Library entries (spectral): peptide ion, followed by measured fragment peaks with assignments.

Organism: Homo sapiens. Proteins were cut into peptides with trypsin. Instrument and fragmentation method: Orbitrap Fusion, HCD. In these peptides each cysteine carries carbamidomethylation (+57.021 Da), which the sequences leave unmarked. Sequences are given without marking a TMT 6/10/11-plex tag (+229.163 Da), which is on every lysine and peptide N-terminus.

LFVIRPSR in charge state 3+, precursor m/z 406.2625
120.080	65	F immonium
134.076	7	?
136.075	79	?
157.109	5	y_1-H2O
157.133	12	?
158.091	6	y_1-NH3
160.143	11	?
161.140	8	?
175.119	50	y_1
180.105	10	y_3++
185.128	6	?
189.136	5	?
202.117	7	?
219.149	11	int. FV-CO
226.270	21	?
230.169	45	whole tag
233.091	8	?
233.164	6	?
245.123	5	y_2-NH3
247.144	9	int. FV
251.102	14	?
253.165	8	?
262.150	8	y_2
279.096	13	?
315.256	16	a_1
331.215	5	?
341.192	13	y_3-H2O
342.176	25	y_3-NH3
343.253	54	b_1
359.203	83	y_3
364.232	6	y_6++
376.273	21	?
386.578	9	?
397.721	17	?
400.594	5	?
429.263	5	?
429.789	5	b_5++
437.765	37	y_7++
438.260	11	?
462.324	10	a_2
463.307	20	?
472.285	5	?
481.252	6	?
490.321	100	b_2
494.306	17	?
498.276	35	y_4-NH3
516.326	7	int. FVIR
521.833	7	b_7++
529.825	23	?
530.327	31	?
530.832	36	?
534.342	26	?
561.392	13	a_3
569.339	5	?
589.388	49	b_3
611.360	43	y_5-NH3
628.394	5	?
649.368	18	?
702.473	7	b_4
710.429	21	y_6-NH3
718.424	10	?
857.495	28	y_7-NH3
858.512	8	?
906.549	5	?
Confidence in the match: 0.99

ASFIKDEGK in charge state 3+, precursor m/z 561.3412
122.292	5	?
147.533	6	?
175.156	7	?
176.160	11	?
188.159	7	?
203.387	5	?
226.271	42	?
230.170	88	whole tag
273.211	14	a_1
301.207	16	b_1
360.245	9	a_2
376.274	8	y_1
381.997	5	?
388.238	12	b_2
433.295	19	y_2
503.329	5	b_5++
507.312	7	a_3
517.815	7	y_5++
535.308	20	b_3
544.327	6	y_3-H2O
625.360	8	b_7++
647.892	6	y_7++
648.391	14	b_4
662.877	6	?
677.367	16	y_4
684.423	5	?
691.408	13	y_8++
726.929	17	?
727.948	5	?
753.933	7	?
754.442	12	?
754.937	14	?
762.447	33	?
762.946	100	?
877.492	6	?
878.501	7	?
963.549	12	?
966.563	6	?
1138.631	7	?
1224.680	9	?
1226.685	7	?
1295.710	10	?
1365.751	12	?
1367.748	35	?
1371.753	18	?
1373.759	16	?
1374.791	10	?
Confidence in the match: 0.99

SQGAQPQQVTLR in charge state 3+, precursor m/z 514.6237
120.081	8	?
136.075	5	?
158.092	10	y_1-NH3
173.150	4	?
175.118	52	y_1
181.096	7	?
183.112	7	?
198.123	7	int. QP-CO
200.136	4	?
209.091	10	?
209.137	7	?
223.134	6	?
226.118	25	int. QP
226.270	16	?
230.170	49	whole tag
240.096	6	?
248.179	19	?
251.645	7	?
271.176	7	y_2-NH3
288.203	6	y_2
304.160	20	?
317.202	11	b_1
354.175	13	int. QPQ
358.225	15	?
363.715	6	y_6-H2O++
376.276	11	?
376.570	4	?
382.573	11	?
389.246	12	y_3
407.780	6	?
412.729	4	y_7-NH3++
421.247	5	y_7++
421.777	6	?
437.211	4	?
443.319	5	?
445.258	19	b_2
471.312	18	?
474.286	9	a_3
479.780	5	?
483.237	19	?
485.256	5	b_3-NH3
488.319	21	y_4
492.612	5	?
501.279	5	?
502.280	100	b_3
544.826	5	?
545.325	40	a_4
572.318	4	?
573.317	72	b_4
579.218	8	?
590.346	12	?
599.352	8	y_5-NH3
616.376	34	y_5
673.381	11	a_5
693.376	4	?
701.375	34	b_5
727.410	18	y_6-NH3
744.434	21	y_6
779.344	6	?
841.488	58	y_7
870.518	4	?
871.507	8	?
874.518	7	?
899.486	5	?
Confidence in the match: 0.99

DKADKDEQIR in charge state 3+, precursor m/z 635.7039
155.126	9	?
156.124	10	?
157.133	11	?
158.092	8	y_1-NH3
158.130	10	?
159.133	11	?
173.149	7	?
175.119	68	y_1
176.160	5	?
188.159	6	?
226.280	12	?
230.170	49	whole tag
248.179	10	?
345.196	15	b_1
416.260	17	y_3
444.762	19	b_4++
454.270	9	?
509.297	39	y_6++
520.975	31	y_9+++
530.639	8	?
540.304	6	?
545.303	61	y_4
577.661	9	?
583.330	8	?
583.671	10	?
602.338	10	?
615.695	14	?
616.358	7	?
624.352	7	?
629.700	11	precursor-H2O+++
630.029	28	precursor-NH3+++
630.364	38	precursor-NH3+++ 13C
680.406	5	?
680.903	42	b_6++
702.394	9	?
730.392	6	int. KDEQ
731.405	11	?
745.425	11	b_7++
780.958	12	y_9++
781.450	10	?
795.451	11	?
796.439	7	?
809.458	18	b_8++
838.464	13	?
844.468	6	?
845.476	7	?
852.997	6	?
860.473	8	?
862.469	6	?
865.478	19	?
865.981	37	?
873.995	32	?
874.492	100	?
888.514	25	b_4
1017.584	16	y_6
1202.670	6	?
1203.668	16	?
1573.812	7	?
1576.829	6	?
1588.840	7	?
1590.835	23	?
1593.868	7	?
1594.870	13	?
1596.866	12	?
Confidence in the match: 0.99

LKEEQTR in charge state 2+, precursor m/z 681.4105
155.126	6	?
157.132	5	?
158.093	5	y_1-NH3
158.133	7	?
159.133	8	?
173.150	8	?
175.118	43	y_1
175.156	6	?
188.158	6	?
222.079	5	?
226.271	22	?
227.154	4	?
230.170	71	whole tag
241.153	7	?
248.180	5	?
276.168	6	y_2
287.191	15	?
343.253	7	b_1
384.244	12	?
404.225	15	y_3
418.205	10	?
479.805	5	b_4++
529.835	7	?
533.269	18	y_4
543.830	11	b_5++
544.325	8	?
577.729	5	?
580.359	5	?
593.843	6	?
594.347	6	b_6++
603.359	16	?
644.708	4	?
650.895	6	?
651.391	26	?
659.404	11	?
659.895	5	?
660.398	9	?
672.396	15	precursor-H2O++
672.898	68	precursor-NH3++
700.528	5	?
784.357	7	?
881.411	11	?
958.591	8	b_4
978.464	6	?
1019.574	9	y_6
1075.517	6	?
1086.657	6	b_5
1132.647	9	?
1143.662	7	?
1144.651	6	?
1146.657	6	?
1147.688	6	?
1159.703	6	?
1169.682	5	b_6-H2O
1186.672	12	?
1187.665	33	?
1188.684	23	?
1189.668	14	?
1190.661	18	?
1198.529	5	?
1203.695	35	?
1204.692	100	?
Confidence in the match: 0.90

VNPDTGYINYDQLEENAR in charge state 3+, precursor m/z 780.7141
120.080	3	?
136.075	100	Y immonium
158.092	4	y_1-NH3
175.118	15	y_1
193.096	4	?
226.265	4	?
228.133	5	int. IN
229.129	3	y_2-NH3
230.169	27	whole tag
244.092	6	int. DQ
246.156	5	y_2
248.181	6	?
250.118	7	int. NY-CO
278.113	5	int. NY
296.123	5	?
301.206	5	?
301.244	4	a_1
329.237	9	b_1
343.171	4	y_3-NH3
359.210	3	?
360.198	9	y_3
361.194	4	?
369.701	6	?
376.275	10	?
398.211	8	?
414.288	3	?
443.280	30	b_2
446.241	3	?
489.242	13	y_4
542.349	2	?
581.316	3	?
600.268	3	y_5-H2O
609.302	7	?
618.281	16	y_5
655.359	18	b_4
663.425	4	?
668.345	5	?
696.337	12	?
731.366	14	y_6
756.407	10	b_5
771.963	3	?
772.455	4	?
785.433	6	a_6
795.416	4	b_6-H2O
812.443	3	?
813.428	54	b_6
841.415	4	y_7-H2O
842.400	11	y_7-NH3
859.424	18	y_7
948.495	19	a_7
958.474	3	b_7-H2O
974.451	19	y_8
976.488	38	b_7
1089.573	5	b_8
1137.514	11	y_9
1203.626	5	b_9
1234.527	5	y_10-NH3
1251.557	17	y_10
1262.509	3	?
1364.654	4	?
1402.776	3	?
1403.793	5	?
1404.784	6	?
1405.810	5	?
Confidence in the match: 0.99